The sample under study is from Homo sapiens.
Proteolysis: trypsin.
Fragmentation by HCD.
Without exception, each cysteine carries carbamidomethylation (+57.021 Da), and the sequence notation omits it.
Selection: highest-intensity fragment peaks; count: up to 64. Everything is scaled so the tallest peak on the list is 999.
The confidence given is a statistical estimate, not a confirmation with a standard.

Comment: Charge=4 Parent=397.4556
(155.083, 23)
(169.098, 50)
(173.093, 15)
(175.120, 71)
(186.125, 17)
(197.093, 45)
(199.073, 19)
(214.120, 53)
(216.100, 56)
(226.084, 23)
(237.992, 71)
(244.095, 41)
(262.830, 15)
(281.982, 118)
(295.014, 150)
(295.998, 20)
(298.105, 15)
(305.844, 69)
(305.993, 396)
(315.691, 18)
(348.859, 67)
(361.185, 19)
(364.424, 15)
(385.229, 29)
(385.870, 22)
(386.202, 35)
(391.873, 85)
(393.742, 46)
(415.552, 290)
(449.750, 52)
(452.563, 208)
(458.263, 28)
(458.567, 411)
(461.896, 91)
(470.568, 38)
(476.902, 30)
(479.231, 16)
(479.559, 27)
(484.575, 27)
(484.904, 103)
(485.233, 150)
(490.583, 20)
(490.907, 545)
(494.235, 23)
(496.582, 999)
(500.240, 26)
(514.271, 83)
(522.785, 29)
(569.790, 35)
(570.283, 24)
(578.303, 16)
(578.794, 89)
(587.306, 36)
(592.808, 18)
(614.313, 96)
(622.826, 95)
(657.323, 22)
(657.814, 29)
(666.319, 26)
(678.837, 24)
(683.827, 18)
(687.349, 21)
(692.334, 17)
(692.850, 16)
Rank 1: VNEAEEERLRGER (confidence 0.99)
Modifications: none
Chemical formula: C63H107N23O25
Theoretical neutral mass: 1585.7808 Da
Intensity explained: 54%
Bond coverage: 10 of 12
Protein: SH3 domain-binding protein 5-like (SH3BP5L, Q7L8J4)
Location: 180-192
Taxon: Homo sapiens
Measured neutral mass: 1585.793 Da
Residues whose order the peaks leave open: L9-R10, G11-E12
Peak annotations: 175.120: y1, 186.125: a2, 197.093: b2-NH3, 214.120: b2, 216.100: internal NE-CO, 226.084: internal NE-H2O, 244.095: internal NE, 262.830: y6(3+), 305.844: y7(3+), 315.691: y5(2+), 348.859: y8(3+), 361.185: y3, 385.229: y6-NH3(2+), 391.873: y9(3+), 393.742: y6(2+), 415.552: y10(3+), 449.750: y7-NH3(2+), 458.263: y7(2+), 458.567: y11(3+), 496.582: y12(3+), 514.271: y8-NH3(2+), 522.785: y8(2+), 578.303: y9-H2O(2+), 578.794: y9-NH3(2+), 587.306: y9(2+), 614.313: y10-NH3(2+), 622.826: y10(2+), 678.837: y11-NH3(2+), 687.349: y11(2+)